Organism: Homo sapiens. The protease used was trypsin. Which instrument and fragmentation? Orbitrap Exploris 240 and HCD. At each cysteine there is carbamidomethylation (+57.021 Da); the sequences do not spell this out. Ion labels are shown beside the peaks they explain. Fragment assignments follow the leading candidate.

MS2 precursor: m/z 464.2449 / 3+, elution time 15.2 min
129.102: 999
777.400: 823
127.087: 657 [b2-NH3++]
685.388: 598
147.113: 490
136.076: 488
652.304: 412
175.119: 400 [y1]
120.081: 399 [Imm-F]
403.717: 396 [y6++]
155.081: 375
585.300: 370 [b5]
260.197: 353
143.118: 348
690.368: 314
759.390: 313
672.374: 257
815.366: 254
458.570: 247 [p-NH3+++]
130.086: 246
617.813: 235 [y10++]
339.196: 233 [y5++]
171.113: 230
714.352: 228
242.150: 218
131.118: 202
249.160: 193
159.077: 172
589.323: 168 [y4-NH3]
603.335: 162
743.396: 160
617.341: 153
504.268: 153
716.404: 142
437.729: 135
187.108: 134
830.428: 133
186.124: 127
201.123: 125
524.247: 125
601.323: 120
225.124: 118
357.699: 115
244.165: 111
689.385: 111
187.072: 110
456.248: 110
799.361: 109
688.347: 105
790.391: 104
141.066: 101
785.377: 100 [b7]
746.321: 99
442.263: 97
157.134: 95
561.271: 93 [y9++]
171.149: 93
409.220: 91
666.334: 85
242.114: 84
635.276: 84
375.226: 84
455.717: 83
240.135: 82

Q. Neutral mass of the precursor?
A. Evaluating 3 × (m/z − 1.00728) gives 1389.713 Da.

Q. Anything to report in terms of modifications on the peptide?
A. No, nothing to report.

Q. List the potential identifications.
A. RLAEDEAFQRR (prob. 99%)